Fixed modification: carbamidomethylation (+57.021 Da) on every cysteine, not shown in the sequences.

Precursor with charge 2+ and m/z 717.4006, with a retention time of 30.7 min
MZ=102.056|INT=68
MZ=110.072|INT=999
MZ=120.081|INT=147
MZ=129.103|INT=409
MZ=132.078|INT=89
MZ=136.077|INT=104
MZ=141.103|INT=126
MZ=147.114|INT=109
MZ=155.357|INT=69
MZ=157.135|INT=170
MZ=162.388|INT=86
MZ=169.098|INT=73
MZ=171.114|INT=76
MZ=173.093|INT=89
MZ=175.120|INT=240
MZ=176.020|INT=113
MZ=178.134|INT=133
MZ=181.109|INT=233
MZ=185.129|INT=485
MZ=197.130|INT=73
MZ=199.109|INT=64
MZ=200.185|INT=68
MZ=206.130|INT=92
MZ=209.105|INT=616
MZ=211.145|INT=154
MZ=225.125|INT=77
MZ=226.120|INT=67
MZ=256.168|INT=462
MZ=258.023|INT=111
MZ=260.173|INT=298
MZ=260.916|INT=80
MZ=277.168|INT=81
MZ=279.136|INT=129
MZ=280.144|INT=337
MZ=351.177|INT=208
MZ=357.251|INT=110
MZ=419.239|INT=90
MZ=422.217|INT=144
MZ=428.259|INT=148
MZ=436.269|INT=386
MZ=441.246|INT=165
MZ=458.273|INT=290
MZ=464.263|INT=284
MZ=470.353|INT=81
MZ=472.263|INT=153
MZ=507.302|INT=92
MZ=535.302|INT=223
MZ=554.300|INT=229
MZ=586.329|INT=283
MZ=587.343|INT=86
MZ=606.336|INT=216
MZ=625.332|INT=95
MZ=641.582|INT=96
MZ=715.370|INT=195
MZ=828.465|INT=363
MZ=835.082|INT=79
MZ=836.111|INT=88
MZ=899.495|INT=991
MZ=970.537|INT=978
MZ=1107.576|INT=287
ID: LAAAHAALEQPVSR 0.99
Modified residues: none; Molecular formula: C62H104N20O19; Monoisotopic mass: 1432.7787 Da; Share of listed intensity explained: 67%; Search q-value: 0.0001; Protein's organism: Kuenenia stuttgartiensis; Neutral mass: 1432.787 Da
Peak assignments:
ion	m/z
imm(H)	110.072
y8	899.495
y9	970.537
int. AH	209.105
b2	185.129
b3	256.168
a5	436.269
y7	828.465
y4	458.273
y10	1107.576
b5	464.263
y5	586.329
y1	175.120
int. AH-CO	181.109
y10++	554.300
b6	535.302
b7	606.336
int. AAAH	351.177
y6	715.370
a2	157.135
y4-NH3	441.246
y12++	625.332
a6	507.302
int. PV	197.130
imm(E)	102.056
int. QP	226.120

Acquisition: The study's record names Candidatus Kuenenia stuttgartensis and Candidatus Brocadia sapporoensis. Sample conditions: material: enrichment culture biomass. Protein cleavage by trypsin. Mass spectrometer Q Exactive, fragmentation HCD.